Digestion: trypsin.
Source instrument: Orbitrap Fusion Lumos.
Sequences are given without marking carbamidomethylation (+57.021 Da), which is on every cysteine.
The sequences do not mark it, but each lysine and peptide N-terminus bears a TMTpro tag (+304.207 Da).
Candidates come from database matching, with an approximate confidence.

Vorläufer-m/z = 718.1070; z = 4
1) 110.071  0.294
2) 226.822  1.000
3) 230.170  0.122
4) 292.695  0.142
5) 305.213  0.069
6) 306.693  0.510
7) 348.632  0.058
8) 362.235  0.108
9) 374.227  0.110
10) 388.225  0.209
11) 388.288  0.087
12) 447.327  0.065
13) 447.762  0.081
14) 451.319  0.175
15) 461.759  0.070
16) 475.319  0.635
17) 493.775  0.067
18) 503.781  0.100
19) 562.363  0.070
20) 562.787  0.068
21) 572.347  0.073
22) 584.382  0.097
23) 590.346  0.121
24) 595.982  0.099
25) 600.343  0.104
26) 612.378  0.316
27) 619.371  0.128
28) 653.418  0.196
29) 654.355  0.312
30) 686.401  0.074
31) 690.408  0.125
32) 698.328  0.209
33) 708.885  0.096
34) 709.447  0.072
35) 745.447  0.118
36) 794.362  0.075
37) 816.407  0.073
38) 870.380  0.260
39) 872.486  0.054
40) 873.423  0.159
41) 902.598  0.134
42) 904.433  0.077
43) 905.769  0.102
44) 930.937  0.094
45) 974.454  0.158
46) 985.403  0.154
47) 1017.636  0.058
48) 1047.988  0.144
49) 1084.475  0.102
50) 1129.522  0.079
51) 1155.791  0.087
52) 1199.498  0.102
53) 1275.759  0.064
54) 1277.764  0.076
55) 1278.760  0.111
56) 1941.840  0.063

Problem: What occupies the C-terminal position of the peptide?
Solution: Arginine [R].

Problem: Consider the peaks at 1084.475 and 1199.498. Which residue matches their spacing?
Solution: A difference of 115.023 is observed; it matches aspartate (D), residue mass 115.027.

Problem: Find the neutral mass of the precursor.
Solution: Using (m/z − 1.00728) × 4, the mass is 2868.399 Da.

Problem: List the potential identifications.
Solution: GLHYFSDNKDVDGDQTYMR
Confidence in the match: almost certain

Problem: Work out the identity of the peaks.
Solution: [(110.071, "immonium H"), (305.213, "intact tag"), (306.693, "b_3++"), (362.235, "b_1"), (388.225, "b_4++"), (447.327, "a_2"), (461.759, "b_5++"), (475.319, "b_2"), (562.787, "b_7++"), (584.382, "a_3"), (595.982, "b_10+++"), (612.378, "b_3"), (698.328, "y_5"), (816.407, "y_11++"), (870.380, "y_7"), (873.423, "y_12++"), (930.937, "y_13++"), (974.454, "y_14++"), (985.403, "y_8"), (1047.988, "y_15++"), (1084.475, "y_9"), (1129.522, "y_16++"), (1199.498, "y_10")]

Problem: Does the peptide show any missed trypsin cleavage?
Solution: 1: after K9.

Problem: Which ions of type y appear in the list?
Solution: y5, y7, y8, y9, y10, y11, y12, y13, y14, y15 and y16.